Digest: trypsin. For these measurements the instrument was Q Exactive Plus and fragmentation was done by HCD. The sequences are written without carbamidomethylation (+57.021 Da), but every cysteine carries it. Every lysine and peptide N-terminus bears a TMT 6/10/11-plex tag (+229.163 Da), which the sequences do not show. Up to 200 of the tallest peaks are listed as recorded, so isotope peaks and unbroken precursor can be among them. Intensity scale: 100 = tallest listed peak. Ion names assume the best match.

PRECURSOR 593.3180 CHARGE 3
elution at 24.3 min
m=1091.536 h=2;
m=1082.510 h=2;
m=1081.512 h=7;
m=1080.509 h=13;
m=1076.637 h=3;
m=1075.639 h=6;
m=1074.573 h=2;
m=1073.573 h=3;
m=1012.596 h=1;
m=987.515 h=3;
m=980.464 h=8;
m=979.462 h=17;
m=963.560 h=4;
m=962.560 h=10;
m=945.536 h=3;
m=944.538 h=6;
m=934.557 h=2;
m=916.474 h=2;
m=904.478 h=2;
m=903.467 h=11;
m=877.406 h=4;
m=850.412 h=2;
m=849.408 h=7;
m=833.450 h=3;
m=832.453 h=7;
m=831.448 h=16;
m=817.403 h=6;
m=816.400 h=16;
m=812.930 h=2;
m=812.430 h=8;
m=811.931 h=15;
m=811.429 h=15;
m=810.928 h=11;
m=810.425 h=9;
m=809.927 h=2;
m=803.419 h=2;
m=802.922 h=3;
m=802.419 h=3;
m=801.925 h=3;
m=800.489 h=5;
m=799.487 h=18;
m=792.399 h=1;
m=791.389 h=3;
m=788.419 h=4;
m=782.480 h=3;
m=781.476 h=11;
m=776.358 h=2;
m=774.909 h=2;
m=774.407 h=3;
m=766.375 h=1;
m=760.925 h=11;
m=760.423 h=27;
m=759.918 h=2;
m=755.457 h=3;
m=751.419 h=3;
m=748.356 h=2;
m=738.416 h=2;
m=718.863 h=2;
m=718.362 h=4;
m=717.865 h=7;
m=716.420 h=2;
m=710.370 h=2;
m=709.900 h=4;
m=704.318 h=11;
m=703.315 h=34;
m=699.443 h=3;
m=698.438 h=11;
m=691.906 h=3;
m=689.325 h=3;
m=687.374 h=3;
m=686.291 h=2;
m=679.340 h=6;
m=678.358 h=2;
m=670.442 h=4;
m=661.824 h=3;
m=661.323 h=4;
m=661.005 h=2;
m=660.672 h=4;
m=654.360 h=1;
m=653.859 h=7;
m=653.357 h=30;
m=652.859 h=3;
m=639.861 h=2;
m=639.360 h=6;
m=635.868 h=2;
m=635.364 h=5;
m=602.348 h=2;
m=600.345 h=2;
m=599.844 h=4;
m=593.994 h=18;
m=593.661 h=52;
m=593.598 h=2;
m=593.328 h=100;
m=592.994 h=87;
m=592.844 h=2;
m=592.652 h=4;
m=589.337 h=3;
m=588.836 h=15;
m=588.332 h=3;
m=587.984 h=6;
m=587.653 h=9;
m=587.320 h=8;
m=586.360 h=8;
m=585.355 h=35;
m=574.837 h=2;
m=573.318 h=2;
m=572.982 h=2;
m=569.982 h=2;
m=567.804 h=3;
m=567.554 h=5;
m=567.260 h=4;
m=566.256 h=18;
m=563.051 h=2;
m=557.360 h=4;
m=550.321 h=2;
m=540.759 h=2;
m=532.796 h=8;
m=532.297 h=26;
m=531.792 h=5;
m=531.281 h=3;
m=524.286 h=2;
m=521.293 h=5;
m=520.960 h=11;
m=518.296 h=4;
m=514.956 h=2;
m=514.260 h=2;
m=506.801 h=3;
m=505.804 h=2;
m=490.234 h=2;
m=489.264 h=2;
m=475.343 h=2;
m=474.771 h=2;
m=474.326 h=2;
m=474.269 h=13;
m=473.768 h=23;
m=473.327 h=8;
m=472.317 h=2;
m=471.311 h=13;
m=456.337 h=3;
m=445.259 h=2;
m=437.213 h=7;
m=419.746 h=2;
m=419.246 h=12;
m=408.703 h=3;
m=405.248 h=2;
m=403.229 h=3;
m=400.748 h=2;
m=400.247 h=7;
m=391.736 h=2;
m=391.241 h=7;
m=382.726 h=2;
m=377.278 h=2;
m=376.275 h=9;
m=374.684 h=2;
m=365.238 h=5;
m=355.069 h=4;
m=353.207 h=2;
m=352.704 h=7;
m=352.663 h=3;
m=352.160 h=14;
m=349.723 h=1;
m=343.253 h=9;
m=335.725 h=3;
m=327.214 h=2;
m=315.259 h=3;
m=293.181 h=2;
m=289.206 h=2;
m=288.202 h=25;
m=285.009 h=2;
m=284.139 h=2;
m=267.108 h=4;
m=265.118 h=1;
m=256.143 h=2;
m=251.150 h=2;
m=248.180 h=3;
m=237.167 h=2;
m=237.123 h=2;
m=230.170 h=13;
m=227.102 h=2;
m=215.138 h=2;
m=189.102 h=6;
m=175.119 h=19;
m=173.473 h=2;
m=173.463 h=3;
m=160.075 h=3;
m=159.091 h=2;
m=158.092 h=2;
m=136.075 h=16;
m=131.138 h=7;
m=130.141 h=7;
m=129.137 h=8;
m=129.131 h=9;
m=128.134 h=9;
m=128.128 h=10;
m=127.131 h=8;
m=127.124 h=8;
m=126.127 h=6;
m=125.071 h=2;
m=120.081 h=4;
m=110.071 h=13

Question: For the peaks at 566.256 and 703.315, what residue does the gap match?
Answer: Here the gap is 137.059, a match for histidine (H) with its residue mass of 137.059.

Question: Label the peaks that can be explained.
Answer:
H immonium 110.07
F immonium 120.08
reporter ion 126.13
reporter ion 127.12
reporter ion 127.13
reporter ion 128.13
reporter ion 128.13
reporter ion 129.13
reporter ion 129.14
reporter ion 130.14
reporter ion 131.14
Y immonium 136.08
y1-NH3 158.09
y1 175.12
cleaved tag 230.17
a1 315.26
b1 343.25
y5²⁺ 352.16
y5²⁺ M+1 352.66
y6²⁺ 408.70
y3 437.21
b2 471.31
b2 M+1 472.32
y7²⁺ 490.23
y8²⁺ 540.76
a3 557.36
y4 566.26
y4 M+1 567.26
b3 585.36
b3 M+1 586.36
prec-H2O³⁺ 587.32
prec-H2O³⁺ M+1 587.65
prec-H2O³⁺ M+2 587.98
a4 670.44
y5-NH3 686.29
b4 698.44
b4 M+1 699.44
y5 703.32
y5 M+1 704.32
b5-H2O 781.48
b5-H2O M+1 782.48
b5 799.49
b5 M+1 800.49
y6 816.40
y6 M+1 817.40
b6-H2O 944.54
b6-H2O M+1 945.54
y7 979.46
y7 M+1 980.46
b7 1075.64
b7 M+1 1076.64
y8 1080.51
y8 M+1 1081.51
y8 M+2 1082.51

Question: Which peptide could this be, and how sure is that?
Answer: IQNITYLHEFDR - confident

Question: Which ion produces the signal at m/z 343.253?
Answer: Identity of m/z 343.253: b1 - the first residue (I), charge 1+.

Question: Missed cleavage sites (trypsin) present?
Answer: It has none.

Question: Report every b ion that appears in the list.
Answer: b1, b2, b3, b4, b5 and b7.